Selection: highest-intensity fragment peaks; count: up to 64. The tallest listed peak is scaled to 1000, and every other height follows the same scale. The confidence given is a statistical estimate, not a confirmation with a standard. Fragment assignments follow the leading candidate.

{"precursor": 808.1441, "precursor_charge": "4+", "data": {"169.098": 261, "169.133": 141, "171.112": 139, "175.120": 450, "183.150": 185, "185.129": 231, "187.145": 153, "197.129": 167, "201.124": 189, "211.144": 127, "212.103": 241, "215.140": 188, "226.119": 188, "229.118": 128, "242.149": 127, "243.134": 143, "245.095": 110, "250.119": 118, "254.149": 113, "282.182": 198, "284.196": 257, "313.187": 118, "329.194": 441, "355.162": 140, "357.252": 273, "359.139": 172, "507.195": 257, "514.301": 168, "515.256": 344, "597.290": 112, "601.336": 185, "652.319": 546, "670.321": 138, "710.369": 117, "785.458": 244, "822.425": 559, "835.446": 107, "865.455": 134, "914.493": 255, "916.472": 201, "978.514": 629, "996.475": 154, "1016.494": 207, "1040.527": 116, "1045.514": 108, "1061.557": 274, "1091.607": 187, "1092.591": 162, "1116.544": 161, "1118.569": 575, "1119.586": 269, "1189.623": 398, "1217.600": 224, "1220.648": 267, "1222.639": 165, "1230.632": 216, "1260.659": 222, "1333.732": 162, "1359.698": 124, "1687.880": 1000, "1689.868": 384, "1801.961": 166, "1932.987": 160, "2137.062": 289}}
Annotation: 175.120 [y1 +R], 1687.880 [y14], 916.472 [y16^2+ +GS], 1932.987 [y17 +T], 1040.527 [y18^2+ +F], 2137.062 [y19 +G], 1217.600 [y21^2+ +C[+57.0215]H], 835.446 [y14-H2O^2+]
Sequence: DGGPTGVLVC[+57.0215]HGFTGSPQSVRPWAEYLADR, probability 60%
Neutral mass: 3228.547 Da

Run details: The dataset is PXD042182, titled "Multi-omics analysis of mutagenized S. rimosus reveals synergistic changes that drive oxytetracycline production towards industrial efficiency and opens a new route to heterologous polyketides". This sample is of Streptomyces rimosus subsp. rimosus origin. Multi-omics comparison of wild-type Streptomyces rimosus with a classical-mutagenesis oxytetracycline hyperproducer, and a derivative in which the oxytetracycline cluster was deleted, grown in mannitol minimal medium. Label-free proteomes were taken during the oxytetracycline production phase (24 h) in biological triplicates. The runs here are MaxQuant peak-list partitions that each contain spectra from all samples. Conditions of this sample: material: cells. Digestion: trypsin. Run on Q Exactive HF. Fragments with a clear isotope pattern were recalculated as singly charged ions.